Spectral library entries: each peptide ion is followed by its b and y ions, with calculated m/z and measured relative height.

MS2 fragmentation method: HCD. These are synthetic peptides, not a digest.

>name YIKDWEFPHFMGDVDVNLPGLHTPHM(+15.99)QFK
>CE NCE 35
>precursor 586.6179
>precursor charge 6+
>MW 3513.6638
147.11 228 [y1],
236.12 21 [y5+++],
277.15 165 [b2],
294.18 143 [y2],
353.67 40 [y5++],
402.20 31 [y6++],
422.24 76 [y3],
436.89 367 [y11+++],
452.72 27 [y7++],
455.22 27 [b10+++],
520.28 151 [b4],
521.25 130 [y8++],
569.28 123 [y4],
577.79 80 [y9++],
606.30 165 [y10++],
608.79 81 [b9++],
654.83 999 [y11++],
655.33 758 [y17+++],
682.33 73 [b10++],
706.33 211 [y5],
711.37 70 [y12++],
747.85 48 [b11++],
768.39 93 [y13++],
803.39 384 [y6],
833.87 470 [b13++],
835.40 204 [b6],
883.41 63 [b14++],
904.43 113 [y7],
940.92 295 [b15++],
982.47 93 [b7],
1041.49 37 [y8],
1047.47 32 [b17++],
1216.58 33 [b9]
//

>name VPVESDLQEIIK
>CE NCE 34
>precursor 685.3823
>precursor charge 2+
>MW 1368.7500
147.11 197 [y1],
197.13 926 [b2],
260.20 212 [y2],
296.20 89 [b3],
373.28 115 [y3],
425.24 103 [b4],
502.32 144 [y4],
512.27 22 [b5],
587.32 11 [y10++],
627.30 63 [b6],
630.38 109 [y5],
635.85 717 [y11++],
740.38 56 [b7],
743.47 192 [y6],
858.49 130 [y7],
868.44 61 [b8],
945.53 493 [y8],
997.48 107 [b9],
1074.57 999 [y9],
1110.57 30 [b10],
1173.64 533 [y10],
1270.69 122 [y11]
//

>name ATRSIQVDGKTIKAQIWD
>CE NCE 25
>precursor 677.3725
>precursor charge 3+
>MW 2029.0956
134.04 337 [y1],
173.09 85 [b2],
320.12 524 [y2],
329.19 158 [b6++],
329.19 158 [b3],
378.72 54 [b7++],
433.21 72 [y3],
436.24 63 [b8++],
528.79 66 [b10++],
529.31 102 [b5],
579.32 158 [b11++],
580.33 399 [y10++],
635.86 146 [b12++],
637.84 84 [y11++],
657.37 207 [b6],
699.91 125 [b13++],
735.43 110 [b14++],
756.44 153 [b7],
760.40 215 [y6],
799.45 314 [b15++],
856.00 999 [b16++],
871.46 495 [b8],
873.48 87 [y7],
928.48 84 [b9],
974.53 229 [y8]
//

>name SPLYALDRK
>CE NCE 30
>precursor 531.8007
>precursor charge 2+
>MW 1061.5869
147.11 146 [y1],
185.09 607 [b2],
298.18 661 [b3],
301.68 17 [y5++],
303.21 353 [y2],
383.22 95 [y6++],
418.24 158 [y3],
439.76 339 [y7++],
458.75 64 [b8++],
461.24 253 [b4],
488.28 836 [y8++],
602.36 999 [y5],
645.36 53 [b6],
760.39 101 [b7],
765.43 982 [y6],
878.51 430 [y7],
916.49 40 [b8]
//

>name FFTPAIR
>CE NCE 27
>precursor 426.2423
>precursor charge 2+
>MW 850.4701
175.12 78 [y1],
228.65 231 [y4++],
279.17 73 [y5++],
288.20 25 [y2],
295.14 354 [b2],
359.24 90 [y3],
396.19 64 [b3],
456.29 931 [y4],
557.34 999 [y5],
704.41 243 [y6]
//

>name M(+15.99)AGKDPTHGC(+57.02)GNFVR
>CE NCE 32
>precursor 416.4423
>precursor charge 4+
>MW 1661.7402
175.12 999 [y1],
211.13 110 [y3++],
219.08 58 [b2],
274.19 811 [y2],
359.17 48 [b7++],
421.26 609 [y3],
456.21 35 [b9++],
473.72 85 [y8++],
519.22 145 [b5],
535.30 45 [y4],
536.22 47 [b10++],
572.77 43 [y10++],
592.32 60 [y5],
621.75 122 [b12++],
809.37 98 [y7]
//

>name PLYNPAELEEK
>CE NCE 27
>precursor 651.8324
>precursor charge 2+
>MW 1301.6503
147.11 127 [y1],
211.14 999 [b2],
276.16 166 [y2],
374.21 337 [b3],
405.20 65 [y3],
408.21 56 [y7++],
465.23 28 [y8++],
488.25 368 [b4],
518.28 143 [y4],
546.76 19 [y9++],
585.30 25 [b5],
603.31 24 [y10++],
647.32 70 [y5],
656.34 27 [b6],
718.36 54 [y6],
785.38 56 [b7],
815.41 759 [y7],
898.47 25 [b8],
929.46 332 [y8],
1027.51 50 [b9],
1092.52 692 [y9],
1156.55 19 [b10],
1205.60 155 [y10]
//

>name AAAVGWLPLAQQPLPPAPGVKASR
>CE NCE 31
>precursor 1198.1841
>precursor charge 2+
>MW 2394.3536
143.08 23 [b2],
175.12 54 [y1],
214.12 122 [b3],
262.15 40 [y2],
313.19 70 [b4],
333.19 71 [y3],
370.21 98 [b5],
461.28 61 [y4],
556.29 370 [b6],
617.37 14 [y6],
669.37 354 [b7],
714.43 392 [y7],
758.93 16 [y15++],
766.42 48 [b8],
785.46 29 [y8],
864.00 458 [y17++],
879.51 54 [b9],
882.52 122 [y9],
920.54 124 [y18++],
950.55 69 [b10],
979.57 999 [y10],
1013.58 64 [y19++],
1042.09 73 [y20++],
1078.60 42 [b11],
1091.63 27 [y21++],
1092.65 60 [y11],
1127.15 26 [y22++],
1189.71 762 [y12],
1206.66 89 [b12],
1317.76 150 [y13],
1416.80 39 [b14],
1445.82 148 [y14],
1516.86 121 [y15],
1629.94 27 [y16],
1727.00 673 [y17],
1840.08 56 [y18]
//